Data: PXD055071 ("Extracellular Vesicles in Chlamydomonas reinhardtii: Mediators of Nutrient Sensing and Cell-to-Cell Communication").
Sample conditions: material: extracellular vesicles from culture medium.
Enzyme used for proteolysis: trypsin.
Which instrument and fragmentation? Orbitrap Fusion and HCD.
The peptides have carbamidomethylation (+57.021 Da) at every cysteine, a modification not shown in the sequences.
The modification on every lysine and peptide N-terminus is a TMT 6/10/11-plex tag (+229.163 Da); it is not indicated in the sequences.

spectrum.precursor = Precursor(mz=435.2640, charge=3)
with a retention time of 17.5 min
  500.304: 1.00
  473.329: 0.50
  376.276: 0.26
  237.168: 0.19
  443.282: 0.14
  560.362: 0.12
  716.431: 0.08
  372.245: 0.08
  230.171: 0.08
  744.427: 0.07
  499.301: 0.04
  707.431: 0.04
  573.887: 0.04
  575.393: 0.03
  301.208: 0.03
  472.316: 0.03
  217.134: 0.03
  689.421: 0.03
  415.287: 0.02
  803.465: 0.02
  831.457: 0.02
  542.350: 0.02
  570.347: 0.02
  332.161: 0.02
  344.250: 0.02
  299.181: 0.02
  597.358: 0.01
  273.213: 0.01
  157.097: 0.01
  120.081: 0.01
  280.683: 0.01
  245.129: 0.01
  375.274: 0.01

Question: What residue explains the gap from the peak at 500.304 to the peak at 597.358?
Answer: The residue matching the gap of 97.054 is proline (P), residue mass 97.053.

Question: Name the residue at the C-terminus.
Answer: That is lysine (K).

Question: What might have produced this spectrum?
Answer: AAAGPFSPK
ID confidence: high, 99%

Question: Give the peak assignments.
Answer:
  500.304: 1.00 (b4)
  473.329: 0.50 (y2)
  376.276: 0.26 (y1)
  237.168: 0.19 (y2²⁺)
  443.282: 0.14 (b3)
  560.362: 0.12 (y3)
  716.431: 0.08 (a6)
  372.245: 0.08 (b2)
  230.171: 0.08 (whole tag)
  744.427: 0.07 (b6)
  499.301: 0.04 (n/a)
  707.431: 0.04 (y4)
  573.887: 0.04 (n/a)
  575.393: 0.03 (n/a)
  301.208: 0.03 (b1)
  472.316: 0.03 (n/a)
  217.134: 0.03 (internal PF-CO)
  689.421: 0.03 (y4-H2O)
  415.287: 0.02 (a3)
  803.465: 0.02 (a7)
  831.457: 0.02 (b7)
  542.350: 0.02 (y3-H2O)
  570.347: 0.02 (n/a)
  332.161: 0.02 (internal PFS)
  344.250: 0.02 (a2)
  299.181: 0.02 (n/a)
  597.358: 0.01 (b5)
  273.213: 0.01 (a1)
  157.097: 0.01 (n/a)
  120.081: 0.01 (Imm-F)
  280.683: 0.01 (y3²⁺)
  245.129: 0.01 (internal PF)
  375.274: 0.01 (n/a)